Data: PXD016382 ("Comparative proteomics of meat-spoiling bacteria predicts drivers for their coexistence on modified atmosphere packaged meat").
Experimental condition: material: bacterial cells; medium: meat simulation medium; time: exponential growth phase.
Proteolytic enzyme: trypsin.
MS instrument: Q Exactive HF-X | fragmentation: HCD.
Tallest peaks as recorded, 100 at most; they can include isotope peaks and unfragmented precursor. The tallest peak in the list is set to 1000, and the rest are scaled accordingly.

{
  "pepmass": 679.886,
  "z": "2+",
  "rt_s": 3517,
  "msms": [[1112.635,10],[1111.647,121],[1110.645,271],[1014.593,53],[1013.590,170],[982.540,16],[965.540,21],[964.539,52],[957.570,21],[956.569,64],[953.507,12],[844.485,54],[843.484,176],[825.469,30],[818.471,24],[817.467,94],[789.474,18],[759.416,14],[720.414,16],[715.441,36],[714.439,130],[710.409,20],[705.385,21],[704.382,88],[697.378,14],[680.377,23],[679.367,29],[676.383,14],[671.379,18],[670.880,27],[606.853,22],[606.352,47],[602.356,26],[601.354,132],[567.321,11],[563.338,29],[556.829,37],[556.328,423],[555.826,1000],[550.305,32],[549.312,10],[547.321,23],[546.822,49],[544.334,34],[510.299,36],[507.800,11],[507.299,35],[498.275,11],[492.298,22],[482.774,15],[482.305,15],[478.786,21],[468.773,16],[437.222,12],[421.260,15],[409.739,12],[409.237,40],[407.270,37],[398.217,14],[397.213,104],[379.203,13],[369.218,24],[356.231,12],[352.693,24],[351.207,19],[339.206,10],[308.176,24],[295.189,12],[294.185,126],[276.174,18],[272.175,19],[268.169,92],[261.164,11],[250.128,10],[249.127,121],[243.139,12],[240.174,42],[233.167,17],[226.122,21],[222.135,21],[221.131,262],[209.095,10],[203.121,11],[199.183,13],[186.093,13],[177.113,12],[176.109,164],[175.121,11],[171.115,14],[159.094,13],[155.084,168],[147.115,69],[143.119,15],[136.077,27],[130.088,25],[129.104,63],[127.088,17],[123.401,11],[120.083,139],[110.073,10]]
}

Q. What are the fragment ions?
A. y10++ at 555.826; y10++ isotope at 556.328; y10+ at 1110.645; a2+ at 221.131; y7+ at 843.484; y9+ at 1013.590; int PG at 155.084; immonium F at 120.083; y5+ at 601.354; y6+ at 714.439; y2+ at 294.185; b2+ at 249.127; y10+ isotope at 1111.647; int PGIE at 397.213; int PGI at 268.169; y1+ at 147.115; y8+ at 956.569; y1-H2O+ at 129.104; y7+ isotope at 844.485; y9+ isotope at 1014.593; y10-H2O++ at 546.822; y11++ at 606.352; y10++ 2nd isotope at 556.829; y3+ at 407.270; int PGIEI at 510.299; y6+ isotope at 715.441; y9++ at 507.299; y4+ at 544.334; y7-H2O+ at 825.469; p-H2O++ at 670.880; y5+ isotope at 602.356; y1-NH3+ at 130.088; int TPGI at 369.218; int IGH at 308.176; y10-H2O++ isotope at 547.321; y11++ isotope at 606.853; y8++ at 478.786; y8+ isotope at 957.570; a2+ isotope at 222.135; p-H2O++ isotope at 671.379; y2-H2O+ at 276.174; int PG-CO at 127.088; int IF-CO at 233.167; int IGHI at 421.260; int GI-CO at 143.119; int GI at 171.115; int PGIE isotope at 398.217; int EIGH at 437.222; int IE at 243.139; y2+ isotope at 295.189; int PGIEIG at 567.321; b5-H2O+ at 498.275; int IF at 261.164; y9++ isotope at 507.800; b2+ isotope at 250.128; immonium H at 110.073

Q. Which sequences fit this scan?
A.
- FTPGIEIGHIFK	99%

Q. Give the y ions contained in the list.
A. y1, y2, y3, y4, y5, y6, y7, y8, y9, y10 and y11.

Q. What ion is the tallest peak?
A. mz=555.826; ion=y10++; description=the last 10 residues (PGIEIGHIFK), charge 2+

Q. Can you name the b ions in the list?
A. b2.

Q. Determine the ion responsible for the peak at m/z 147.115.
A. At m/z 147.115 the ion is y1+, which denotes the last residue (K), charge 1+.